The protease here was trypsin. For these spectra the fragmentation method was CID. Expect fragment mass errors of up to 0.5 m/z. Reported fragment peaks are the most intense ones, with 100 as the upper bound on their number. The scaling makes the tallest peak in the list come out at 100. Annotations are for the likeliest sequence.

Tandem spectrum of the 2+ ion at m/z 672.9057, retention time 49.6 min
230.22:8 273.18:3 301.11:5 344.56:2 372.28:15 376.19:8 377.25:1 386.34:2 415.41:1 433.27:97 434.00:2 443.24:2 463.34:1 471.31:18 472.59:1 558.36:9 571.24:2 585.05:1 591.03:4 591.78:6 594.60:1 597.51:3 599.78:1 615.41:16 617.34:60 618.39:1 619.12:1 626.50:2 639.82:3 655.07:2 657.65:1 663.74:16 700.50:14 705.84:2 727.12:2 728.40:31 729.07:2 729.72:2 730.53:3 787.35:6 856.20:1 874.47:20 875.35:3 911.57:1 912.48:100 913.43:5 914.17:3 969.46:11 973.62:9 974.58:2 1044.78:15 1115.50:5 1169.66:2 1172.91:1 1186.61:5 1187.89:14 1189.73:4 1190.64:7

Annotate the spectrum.
376.19 is y1 +K[+229.1629], 433.27 is y2 +G, 617.34 is y4 +PS, 730.53 is y5 +I, 615.41 is b3 +[+229.1629]-FTH, 728.40 is b4 +I, 912.48 is b6 +PS, 969.46 is b7 +G, 700.50 is a4, 663.74 is precursor-H2O^2+, 618.39 is y4 13C, 913.43 is b6 13C

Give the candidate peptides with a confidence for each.
[+229.1629]-FTHIPSGK[+229.1629] 0.95

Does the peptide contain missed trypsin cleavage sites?
No.

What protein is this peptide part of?
N-acetylgalactosaminyltransferase 7 (GALNT7, Q86SF2, Homo sapiens), residues 617 to 624.

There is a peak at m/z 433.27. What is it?
m/z 433.27 = y2; the last 2 residues (GK), charge 1+.

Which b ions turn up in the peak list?
b3, b4, b6 and b7.